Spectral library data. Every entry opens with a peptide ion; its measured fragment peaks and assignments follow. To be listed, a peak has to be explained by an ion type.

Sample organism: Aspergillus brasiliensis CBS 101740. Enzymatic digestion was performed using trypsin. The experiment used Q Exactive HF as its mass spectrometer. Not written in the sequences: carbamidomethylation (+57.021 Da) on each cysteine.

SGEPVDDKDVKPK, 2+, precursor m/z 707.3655
102.055|0.12 "immonium E"
129.102|0.30 "y1-H2O"
145.061|0.23 "b2"
169.134|0.17 "int(PV-CO)"
197.129|0.10 "int(PV)"
226.155|0.16 "y2-H2O"
244.165|1.00 "y2"
312.156|0.14 "int(PVD)"
371.156|0.09 "b4"
471.330|0.14 "y4"
561.811|0.11 "y10-H2O++"
570.815|0.85 "y10++"
943.401|0.17 "b9"
944.499|0.25 "y8"
1042.456|0.13 "b10"
1140.633|0.19 "y10"
1170.565|0.11 "b11"
Posterior probability: 99%

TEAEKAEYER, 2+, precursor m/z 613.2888
175.119|0.30 "y1"
203.102|0.63 "a2"
231.098|1.00 "b2"
302.135|0.40 "b3"
398.206|0.30 "y6++"
498.241|0.68 "y8++"
596.265|0.42 "y4"
667.307|0.89 "y5"
795.400|0.79 "y6"
924.440|0.46 "y7"
995.473|0.66 "y8"
Posterior probability: 99%

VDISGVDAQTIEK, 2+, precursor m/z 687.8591
129.102|0.11 "y1-H2O"
147.112|0.07 "y1"
173.129|0.09 "int(IS-CO)"
187.107|0.22 "a2"
201.122|0.34 "int(IS)"
215.102|0.61 "b2"
229.117|0.06 "int(DI)"
244.128|0.10 "int(SGV)"
258.144|0.13 "y2-H2O"
276.156|0.13 "y2"
328.185|0.10 "b3"
359.155|0.13 "int(SGVD)"
389.237|0.14 "y3"
415.220|0.12 "b4"
472.238|0.09 "b5"
490.286|0.22 "y4"
601.318|0.06 "y5-NH3"
618.343|0.08 "y5"
804.406|0.54 "y7"
903.465|0.10 "y8"
960.495|0.56 "y9"
1029.515|0.07 "y10-H2O"
1047.531|1.00 "y10"
1160.608|0.14 "y11"
1275.622|0.06 "y12"
Posterior probability: 99%

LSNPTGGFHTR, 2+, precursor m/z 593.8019
86.097|0.54 "immonium L/I"
87.055|0.46 "immonium N"
110.072|0.07 "immonium H"
171.113|0.07 "int(PT-CO)"
173.128|0.09 "a2"
175.119|0.12 "y1"
199.106|0.06 "int(PT)"
201.123|0.13 "b2"
202.082|0.07 "int(SN)"
276.166|0.07 "y2"
297.156|0.11 "b3-H2O"
379.193|0.07 "y7-H2O++"
413.226|0.09 "y3"
427.715|0.08 "y8-H2O++"
436.721|0.62 "y8++"
485.230|0.10 "y9-NH3++"
617.313|0.07 "y5"
674.337|0.59 "y6"
757.351|0.07 "b8-NH3"
775.383|0.40 "y7"
854.419|0.12 "y8-H2O"
872.434|1.00 "y8"
986.472|0.11 "y9"
1073.497|0.08 "y10"
Posterior probability: 99%

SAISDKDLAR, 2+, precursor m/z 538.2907
84.081|0.10 "immonium K-NH3"
86.097|1.00 "immonium L/I"
131.081|0.32 "a2"
159.076|0.27 "b2"
175.119|0.18 "y1"
201.123|0.07 "int(IS)"
272.159|0.09 "b3"
301.684|0.07 "y5++"
359.192|0.08 "b4"
359.238|0.19 "y3"
402.713|0.36 "y7++"
459.255|0.28 "y8++"
474.265|0.10 "y4"
494.775|0.11 "y9++"
602.363|0.28 "y5"
717.379|0.18 "y6"
804.416|0.84 "y7"
917.495|0.17 "y8"
Posterior probability: 99%